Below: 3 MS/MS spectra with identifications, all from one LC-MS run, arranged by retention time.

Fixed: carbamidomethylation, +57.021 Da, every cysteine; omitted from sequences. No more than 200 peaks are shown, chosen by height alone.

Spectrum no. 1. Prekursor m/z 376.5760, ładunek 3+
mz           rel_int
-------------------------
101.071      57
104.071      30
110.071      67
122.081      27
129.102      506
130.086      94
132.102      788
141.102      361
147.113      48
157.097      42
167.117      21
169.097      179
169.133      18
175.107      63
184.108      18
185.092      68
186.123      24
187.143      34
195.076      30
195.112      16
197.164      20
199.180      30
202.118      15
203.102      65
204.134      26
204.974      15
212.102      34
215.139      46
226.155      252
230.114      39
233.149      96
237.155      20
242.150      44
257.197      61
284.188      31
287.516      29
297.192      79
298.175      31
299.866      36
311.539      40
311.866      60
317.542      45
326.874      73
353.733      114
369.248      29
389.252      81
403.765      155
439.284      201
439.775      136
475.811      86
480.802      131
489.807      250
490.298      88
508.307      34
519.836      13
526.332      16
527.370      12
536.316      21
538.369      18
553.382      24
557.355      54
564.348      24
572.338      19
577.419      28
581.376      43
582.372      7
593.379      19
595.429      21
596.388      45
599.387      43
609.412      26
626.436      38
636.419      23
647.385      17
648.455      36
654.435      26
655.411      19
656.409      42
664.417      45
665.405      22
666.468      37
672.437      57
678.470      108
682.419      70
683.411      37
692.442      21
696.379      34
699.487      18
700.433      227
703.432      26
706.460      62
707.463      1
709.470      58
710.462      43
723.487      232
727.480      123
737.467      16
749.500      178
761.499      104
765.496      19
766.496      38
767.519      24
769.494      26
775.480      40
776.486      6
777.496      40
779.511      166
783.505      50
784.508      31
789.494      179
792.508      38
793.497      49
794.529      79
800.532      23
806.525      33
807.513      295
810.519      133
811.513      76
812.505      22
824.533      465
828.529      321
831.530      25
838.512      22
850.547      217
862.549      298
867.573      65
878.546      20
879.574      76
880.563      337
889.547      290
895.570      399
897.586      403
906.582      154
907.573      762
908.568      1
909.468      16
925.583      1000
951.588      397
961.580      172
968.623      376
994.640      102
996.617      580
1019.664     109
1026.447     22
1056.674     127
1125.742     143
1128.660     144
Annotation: 132.102: y1 +L | 233.149: y2 +T | 703.432: y6 | 831.530: y7 +K | 1056.674: y9 +PK | 169.097: b2 +AP | 297.192: b3 +K | 553.382: b5 +KK | 666.468: b6 +I | 794.529: b7 +Q | 895.570: b8 +T | 996.617: b9 +T | 215.139: y2-H2O | 519.836: y9-H2O 2+ | 648.455: b6-H2O | 777.496: b7-NH3 | 389.252: b7-NH3 2+ | 878.546: b8-NH3 | 439.284: b8-H2O 2+ | 439.775: b8-NH3 2+ | 489.807: b9-H2O 2+ | 490.298: b9-NH3 2+ | 141.102: a2 | 867.573: a8 | 968.623: a9 | 595.429: PKKKI internal | 723.487: PKKKIQ internal | 101.071: imm. Q
First choice: APKKKIQTTL (0.99)

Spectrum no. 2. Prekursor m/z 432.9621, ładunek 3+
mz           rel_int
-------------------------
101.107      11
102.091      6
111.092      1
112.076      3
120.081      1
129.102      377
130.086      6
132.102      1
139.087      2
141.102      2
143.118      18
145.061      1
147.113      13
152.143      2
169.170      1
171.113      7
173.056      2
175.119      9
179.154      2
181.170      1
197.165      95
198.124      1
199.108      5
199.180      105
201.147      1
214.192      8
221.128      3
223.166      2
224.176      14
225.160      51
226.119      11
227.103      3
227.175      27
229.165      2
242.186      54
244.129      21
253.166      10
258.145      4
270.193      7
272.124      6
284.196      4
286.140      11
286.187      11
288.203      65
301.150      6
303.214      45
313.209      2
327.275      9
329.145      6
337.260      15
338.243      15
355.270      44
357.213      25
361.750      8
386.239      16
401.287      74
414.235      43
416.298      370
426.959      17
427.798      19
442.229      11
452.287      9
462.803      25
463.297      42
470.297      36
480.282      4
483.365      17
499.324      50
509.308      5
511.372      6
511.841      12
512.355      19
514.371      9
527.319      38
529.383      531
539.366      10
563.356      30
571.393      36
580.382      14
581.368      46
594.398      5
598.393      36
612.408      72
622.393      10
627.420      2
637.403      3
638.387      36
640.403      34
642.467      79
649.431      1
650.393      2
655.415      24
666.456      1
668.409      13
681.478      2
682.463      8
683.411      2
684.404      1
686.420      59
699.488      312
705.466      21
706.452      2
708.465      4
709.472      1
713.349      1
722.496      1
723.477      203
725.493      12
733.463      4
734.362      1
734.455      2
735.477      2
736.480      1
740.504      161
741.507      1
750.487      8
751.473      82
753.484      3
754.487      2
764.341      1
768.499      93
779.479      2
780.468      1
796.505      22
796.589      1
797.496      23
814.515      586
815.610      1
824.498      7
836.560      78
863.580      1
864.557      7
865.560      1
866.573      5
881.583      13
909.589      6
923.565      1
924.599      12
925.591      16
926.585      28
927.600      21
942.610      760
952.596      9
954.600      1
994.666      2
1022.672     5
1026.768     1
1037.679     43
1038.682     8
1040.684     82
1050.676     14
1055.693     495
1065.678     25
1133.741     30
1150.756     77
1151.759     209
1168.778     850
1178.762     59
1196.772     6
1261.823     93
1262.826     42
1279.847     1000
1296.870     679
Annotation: 147.113: y1 +K | 303.214: y2 +R | 416.298: y3 +I | 529.383: y4 +I | 642.467: y5 +L | 699.488: y6 +G | 814.515: y7 +D | 942.610: y8 +K | 1055.693: y9 +I | 1168.778: y10 +L | 242.186: b2 +KL | 355.270: b3 +I | 483.365: b4 +K | 598.393: b5 +D | 655.415: b6 +G | 768.499: b7 +L | 881.583: b8 +I | 994.666: b9 +I | 129.102: y1-H2O | 130.086: y1-NH3 | 286.187: y2-NH3 | 511.372: y4-H2O | 512.355: y4-NH3 | 682.463: y6-NH3 | 796.505: y7-H2O | 797.496: y7-NH3 | 924.599: y8-H2O | 925.591: y8-NH3 | 462.803: y8-H2O 2+ | 463.297: y8-NH3 2+ | 1037.679: y9-H2O | 1151.759: y10-NH3 | 224.176: b2-H2O | 225.160: b2-NH3 | 337.260: b3-H2O | 338.243: b3-NH3 | 580.382: b5-H2O | 581.368: b5-NH3 | 637.403: b6-H2O | 638.387: b6-NH3 | 750.487: b7-H2O | 751.473: b7-NH3 | 864.557: b8-NH3 | 1133.741: b10-NH3 | 101.107: a1 | 214.192: a2 | 327.275: a3 | 627.420: a6 | 740.504: a7 | 426.959: prec-H2O 3+ | 1296.870: prec | 143.118: GL-CO internal | 145.061: DG-CO internal | 171.113: GL internal | 173.056: DG internal | 199.180: LI-CO internal | 227.175: LI internal | 244.129: KD internal | 270.193: IR internal | 284.196: GLI internal | 286.140: DGL internal | 301.150: KDG internal | 357.213: IKD internal | 414.235: IKDG internal | 470.297: LIKD internal | 741.507: a7 iso1 | 865.560: b8-NH3 iso1 | 1038.682: y9-H2O iso1
First choice: KLIKDGLIIRK (0.99)

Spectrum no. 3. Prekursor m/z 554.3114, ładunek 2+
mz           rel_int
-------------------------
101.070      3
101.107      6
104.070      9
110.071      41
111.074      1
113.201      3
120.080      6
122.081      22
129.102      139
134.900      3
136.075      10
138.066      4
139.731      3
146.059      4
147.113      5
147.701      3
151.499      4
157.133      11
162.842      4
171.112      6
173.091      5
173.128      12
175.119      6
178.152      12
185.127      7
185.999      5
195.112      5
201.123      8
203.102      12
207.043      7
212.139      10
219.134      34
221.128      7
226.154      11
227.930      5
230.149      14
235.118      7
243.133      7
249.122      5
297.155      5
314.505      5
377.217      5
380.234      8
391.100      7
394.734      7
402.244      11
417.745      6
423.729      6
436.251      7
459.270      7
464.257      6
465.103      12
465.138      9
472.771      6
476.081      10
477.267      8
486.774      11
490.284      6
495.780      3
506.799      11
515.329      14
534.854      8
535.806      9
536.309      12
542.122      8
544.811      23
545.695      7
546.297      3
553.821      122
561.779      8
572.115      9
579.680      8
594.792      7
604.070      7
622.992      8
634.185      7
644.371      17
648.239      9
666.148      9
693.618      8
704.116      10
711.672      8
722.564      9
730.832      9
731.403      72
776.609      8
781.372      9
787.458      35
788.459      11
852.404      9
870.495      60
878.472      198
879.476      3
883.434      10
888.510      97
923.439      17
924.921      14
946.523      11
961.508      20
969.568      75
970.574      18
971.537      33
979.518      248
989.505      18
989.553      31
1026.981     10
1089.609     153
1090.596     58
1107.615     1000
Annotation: 175.119: y1 +R | 402.244: y3 +LN | 515.329: y4 +I | 644.371: y5 +E | 731.403: y6 +S | 878.472: y7 +F | 979.518: y8 +T | 230.149: b2 +KT | 377.217: b3 +F | 961.508: y8-H2O | 212.139: b2-H2O | 101.107: a1 | 1107.615: prec | 120.080: imm. F | 879.476: y7 iso1
First choice: KTFSEILNR (0.99)

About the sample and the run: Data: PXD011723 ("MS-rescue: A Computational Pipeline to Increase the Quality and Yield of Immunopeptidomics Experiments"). Sample species: Homo sapiens. Immunopeptidomics of the Jurkat T-cell leukemia line, in which HLA class I peptides were isolated after cell lysis with different detergents at concentrations above or below their critical micelle concentration. The data serve to test a computational pipeline that refines peptide-spectrum assignment using the HLA allele binding specificities of the cell line. The peptides were measured without protease digestion. Instrument = Orbitrap Fusion Lumos.